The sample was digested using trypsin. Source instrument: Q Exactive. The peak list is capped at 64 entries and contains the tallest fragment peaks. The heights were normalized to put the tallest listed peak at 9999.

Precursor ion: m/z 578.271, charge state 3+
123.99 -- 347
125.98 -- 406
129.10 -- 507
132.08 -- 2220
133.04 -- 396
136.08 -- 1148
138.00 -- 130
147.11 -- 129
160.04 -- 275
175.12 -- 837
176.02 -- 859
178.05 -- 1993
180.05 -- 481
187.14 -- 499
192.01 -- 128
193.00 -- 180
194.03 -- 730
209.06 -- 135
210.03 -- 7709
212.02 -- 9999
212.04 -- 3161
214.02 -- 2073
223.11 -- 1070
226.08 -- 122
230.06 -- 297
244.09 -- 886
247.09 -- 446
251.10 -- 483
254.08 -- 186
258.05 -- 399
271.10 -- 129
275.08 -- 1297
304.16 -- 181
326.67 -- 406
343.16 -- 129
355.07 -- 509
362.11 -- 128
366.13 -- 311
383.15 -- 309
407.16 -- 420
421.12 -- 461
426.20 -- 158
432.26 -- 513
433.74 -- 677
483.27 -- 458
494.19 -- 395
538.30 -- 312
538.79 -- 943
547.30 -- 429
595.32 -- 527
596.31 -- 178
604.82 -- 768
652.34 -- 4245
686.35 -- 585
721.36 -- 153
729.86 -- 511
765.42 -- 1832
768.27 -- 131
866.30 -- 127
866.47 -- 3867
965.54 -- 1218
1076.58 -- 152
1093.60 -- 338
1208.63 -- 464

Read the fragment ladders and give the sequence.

Precursor record: m/z 578.271 | charge 3+ | neutral mass 1731.791 Da.

With water plus a proton (19.018) as the starting point, the y ladder from the C-terminus reads:
y1 175.12: +156.10 = R
y2 304.16: +129.04 = E
y3 432.26: +128.10 = K
y4 595.32: +163.06 = Y
y5 652.34: +57.02 = G
y6 765.42: +113.08 = L/I
y7 866.47: +101.05 = T
y8 965.54: +99.07 = V
y9 1093.60: +128.06 = Q
y10 1208.63: +115.03 = D
From the last y ion up to MH+: 524.17 = a stretch of undetermined residues

b ions read from the N-terminal end; the starting point is a proton (1.007):
b2 275.08: +274.07 = maybe C(+57.02) + N; order not shown
b3 362.11: +87.03 = S
b? 768.27: +406.16 = a stretch of undetermined residues

Given the precursor mass, the b ion at 362.11 and the y ion at 1208.63 break bonds that are 163.07 apart: Y

Reading, N- to C-terminus: <gap 274.07>SYDQVTLGYKER (unresolved stretches are given as masses). Read L as L or I.

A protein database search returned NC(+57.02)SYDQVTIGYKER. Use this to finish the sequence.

- NC(+57.02): calculated 274.074, observed 274.07
Peptide mass: 1731.789 Da (calculated).

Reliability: 0.99
Fragment matches:
652.34: y5
866.47: y7
765.42: y6
275.08: b2
965.54: y8
136.08: imm(Y)
538.79: y9-NH3²⁺
175.12: y1
604.82: y10²⁺
433.74: y7²⁺
686.35: y11²⁺
595.32: y4
432.26: y3
729.86: y12²⁺
1208.63: y10
483.27: y8²⁺
247.09: a2
547.30: y9²⁺
407.16: internal YDQ
326.67: y5²⁺
258.05: b2-NH3
133.04: imm(C(cam))
494.19: internal SYDQ
1093.60: y9
538.30: y9-H2O²⁺
366.13: internal SYD
304.16: y2
1076.58: y9-NH3
768.27: b6
343.16: internal DQV
362.11: b3